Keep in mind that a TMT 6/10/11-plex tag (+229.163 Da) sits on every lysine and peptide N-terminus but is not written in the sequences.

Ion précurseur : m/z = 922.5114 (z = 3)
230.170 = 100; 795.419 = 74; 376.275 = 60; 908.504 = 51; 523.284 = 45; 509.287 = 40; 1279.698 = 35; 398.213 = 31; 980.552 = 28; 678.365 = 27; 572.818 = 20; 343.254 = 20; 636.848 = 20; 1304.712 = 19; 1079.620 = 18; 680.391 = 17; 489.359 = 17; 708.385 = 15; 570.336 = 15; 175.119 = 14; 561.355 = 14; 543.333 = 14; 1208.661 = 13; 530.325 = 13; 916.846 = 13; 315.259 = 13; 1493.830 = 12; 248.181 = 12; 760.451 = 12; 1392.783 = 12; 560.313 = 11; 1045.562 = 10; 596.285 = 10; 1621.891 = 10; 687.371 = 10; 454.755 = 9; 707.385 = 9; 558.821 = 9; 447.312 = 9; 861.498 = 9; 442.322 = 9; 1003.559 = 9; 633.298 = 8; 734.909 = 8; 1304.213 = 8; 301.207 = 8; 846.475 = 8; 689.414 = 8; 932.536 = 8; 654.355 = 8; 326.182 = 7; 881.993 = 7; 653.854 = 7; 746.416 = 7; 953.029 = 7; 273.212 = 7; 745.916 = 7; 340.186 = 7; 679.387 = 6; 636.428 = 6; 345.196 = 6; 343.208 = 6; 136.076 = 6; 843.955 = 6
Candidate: LAEHDLHVQTIAEVAPIEVQPAR, probability 99%
Chemical formula: C120[13C]4H202N33[15N]O37
Explained intensity: 61%
Bonds covered: 16 of 22
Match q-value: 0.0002
Precursor neutral mass: 2764.512 Da
Annotation:
- y1, 175.119
- y3, 343.208
- y5, 570.336
- y9, 980.552
- y10, 1079.620
- y11, 1208.661
- y12, 1279.698
- y13, 1392.783
- y14, 1493.830
- y15, 1621.891
- b1, 343.254
- b3, 543.333
- b4, 680.391
- b5, 795.419
- b5^2, 398.213
- b6, 908.504
- b6^2, 454.755
- b7, 1045.562
- b7^2, 523.284
- b8^2, 572.818
- b9^2, 636.848
- b10^2, 687.371
- b13^2, 843.955
- y3-NH3, 326.182
- b10-H2O^2, 678.365
- b11-H2O^2, 734.909
- a1, 315.259
- int. PIE, 340.186
- whole tag, 230.170

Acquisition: The sample was sourced from Drosophila melanogaster. Recorded for this sample: run type: fraction series; strain: w1118; material: thorax (skeletal muscle), male; mixed conditions: age 1 week and 8 weeks; fraction: 12. Enzyme: trypsin. Instrument: Orbitrap Fusion (fragmentation by HCD).